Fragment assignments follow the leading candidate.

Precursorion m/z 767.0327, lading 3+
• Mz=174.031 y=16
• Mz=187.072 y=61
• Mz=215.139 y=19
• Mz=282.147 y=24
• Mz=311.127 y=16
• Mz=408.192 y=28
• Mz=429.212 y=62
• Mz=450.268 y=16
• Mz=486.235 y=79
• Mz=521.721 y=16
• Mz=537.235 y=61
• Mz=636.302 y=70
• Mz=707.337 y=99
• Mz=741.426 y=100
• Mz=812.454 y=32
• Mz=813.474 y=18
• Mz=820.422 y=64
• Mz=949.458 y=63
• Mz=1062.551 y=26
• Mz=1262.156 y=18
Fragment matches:
* 408.192 = y3
* 537.235 = y4
* 636.302 = y5
* 707.337 = y6
* 820.422 = y7
* 949.458 = y8
* 1062.551 = y9
* 282.147 = b3
* 429.212 = b4
* 486.235 = b5
* 215.139 = TL internal
Hits:
#1 [Gln->pyro-Glu]-QAVFGYTEEQTLELAVEC[Carbamidomethyl]TK [99%]
Mods: cyclisation to pyroglutamate on the N-terminus and carbamidomethylation on C18; Elemental formula: C101H155N23O36S; Bond coverage: 10 of 19; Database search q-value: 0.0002; Stretches of unproven order: Q1-V3, Y6-T11, C18-K20

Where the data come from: The sample comes from Verticillium dahliae JR2. Experimental condition: strain: JR2; material: mycelium; medium: potato dextrose medium; time: 72 h growth; extract: GFP-Trap affinity pull-down. The protein sample was treated with trypsin for digestion. The measurements were made on Q Exactive HF. Charge deconvolution was applied to those fragments whose charge was readable.